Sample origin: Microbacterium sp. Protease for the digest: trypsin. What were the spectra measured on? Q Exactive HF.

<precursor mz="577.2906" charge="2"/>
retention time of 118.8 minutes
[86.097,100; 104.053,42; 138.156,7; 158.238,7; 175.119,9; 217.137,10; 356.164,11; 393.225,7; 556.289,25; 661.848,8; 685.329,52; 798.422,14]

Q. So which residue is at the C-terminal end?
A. R, arginine.

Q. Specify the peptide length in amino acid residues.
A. 9 residues.

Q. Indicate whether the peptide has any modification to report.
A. Yes (cyclisation to pyroglutamate on the N-terminus).

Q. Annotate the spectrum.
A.
86.097 immonium L/I
104.053 immonium M
175.119 y(1)
356.164 b(3)
393.225 y(3)
556.289 y(4)
685.329 y(5)
798.422 y(6)

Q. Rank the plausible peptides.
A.
#1 [-17.0265]-QLMIEYFAR, probability 99%

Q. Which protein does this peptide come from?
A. DNA polymerase I (polA, A0A4Y4B5C0, Microbacterium maritypicum), residues 734 to 742.

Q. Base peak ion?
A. At m/z 86.097: immonium L/I, corresponding to the immonium ion of leucine or isoleucine.

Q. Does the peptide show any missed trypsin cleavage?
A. No, none.